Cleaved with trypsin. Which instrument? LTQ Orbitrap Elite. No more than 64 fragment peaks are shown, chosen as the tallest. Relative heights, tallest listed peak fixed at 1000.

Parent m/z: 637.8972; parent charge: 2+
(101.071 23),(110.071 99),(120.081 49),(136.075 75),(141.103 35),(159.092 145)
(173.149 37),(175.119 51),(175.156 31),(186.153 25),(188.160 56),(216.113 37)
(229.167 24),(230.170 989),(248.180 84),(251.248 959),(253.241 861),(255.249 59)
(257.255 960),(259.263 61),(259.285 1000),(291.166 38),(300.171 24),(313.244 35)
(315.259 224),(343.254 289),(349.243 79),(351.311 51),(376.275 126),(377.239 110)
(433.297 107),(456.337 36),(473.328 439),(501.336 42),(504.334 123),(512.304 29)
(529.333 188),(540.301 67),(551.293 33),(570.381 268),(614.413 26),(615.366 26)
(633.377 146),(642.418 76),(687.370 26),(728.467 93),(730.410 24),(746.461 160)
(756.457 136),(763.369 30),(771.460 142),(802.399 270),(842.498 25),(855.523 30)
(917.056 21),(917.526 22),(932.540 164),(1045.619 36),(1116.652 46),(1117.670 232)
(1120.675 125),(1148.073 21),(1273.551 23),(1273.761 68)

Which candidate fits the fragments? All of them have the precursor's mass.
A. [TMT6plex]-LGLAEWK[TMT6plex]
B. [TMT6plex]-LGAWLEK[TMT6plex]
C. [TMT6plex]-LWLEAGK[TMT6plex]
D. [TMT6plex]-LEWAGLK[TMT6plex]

Option C.

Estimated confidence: 99%
Peak annotations: 230.170 intact tag, 343.254 b1+, 315.259 a1+, 529.333 b2+, 932.540 y6+, 746.461 y5+, 633.377 y4+, 159.092 immonium W, 771.460 b4+, 376.275 y1+, 504.334 y3+, 433.297 y2+, 642.418 b3+, 501.336 a2+, 615.366 y4-H2O+, 842.498 b5+